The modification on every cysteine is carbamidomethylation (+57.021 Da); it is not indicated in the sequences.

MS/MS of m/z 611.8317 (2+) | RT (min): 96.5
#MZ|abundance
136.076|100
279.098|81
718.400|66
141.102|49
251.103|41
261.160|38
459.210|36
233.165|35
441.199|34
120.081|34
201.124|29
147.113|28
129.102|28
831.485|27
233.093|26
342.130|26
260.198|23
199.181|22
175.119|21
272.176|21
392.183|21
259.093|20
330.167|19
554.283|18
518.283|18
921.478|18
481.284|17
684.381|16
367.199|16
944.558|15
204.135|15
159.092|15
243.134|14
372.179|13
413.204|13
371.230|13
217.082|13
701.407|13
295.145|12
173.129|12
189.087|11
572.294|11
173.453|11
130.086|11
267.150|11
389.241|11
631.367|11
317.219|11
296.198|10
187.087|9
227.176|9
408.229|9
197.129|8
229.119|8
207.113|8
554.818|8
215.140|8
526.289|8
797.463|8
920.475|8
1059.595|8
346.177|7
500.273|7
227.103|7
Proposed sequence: YDLISIEEIK
P(correct): 0.99
Not ruled out: none
Precursor error: -0.3 ppm | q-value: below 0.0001 | Organism: Fusobacterium nucleatum | Stretches of unproven order: none
Marked peaks: 147.113 y1 | 260.198 y2 | 389.241 y3 | 518.283 y4 | 631.367 y5 | 718.400 y6 | 831.485 y7 | 1059.595 y9 | 279.098 b2 | 392.183 b3 | 129.102 y1-H2O | 130.086 y1-NH3 | 371.230 y3-H2O | 500.273 y4-H2O | 251.103 a2 | 330.167 internal-SIE | 372.179 internal-IEE | 459.210 internal-SIEE | 136.076 Imm-Y

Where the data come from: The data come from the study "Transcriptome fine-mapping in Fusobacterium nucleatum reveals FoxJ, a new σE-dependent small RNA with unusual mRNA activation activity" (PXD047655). The sample was obtained from Fusobacterium nucleatum subsp. nucleatum ATCC 23726. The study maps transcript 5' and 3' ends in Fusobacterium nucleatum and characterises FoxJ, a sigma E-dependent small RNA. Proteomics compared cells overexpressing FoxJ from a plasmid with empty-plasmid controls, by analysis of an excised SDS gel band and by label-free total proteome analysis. Gel band excision with in-gel trypsin digestion, or reduction/alkylation, acetone precipitation, Lys-C/trypsin digestion of total protein; nanoLC-MS/MS on Orbitrap Fusion ETD with EASY-nLC 1000; MaxQuant label-free quantification. Proteolytic enzyme: trypsin. Spectra from Orbitrap Fusion, fragmentation method HCD.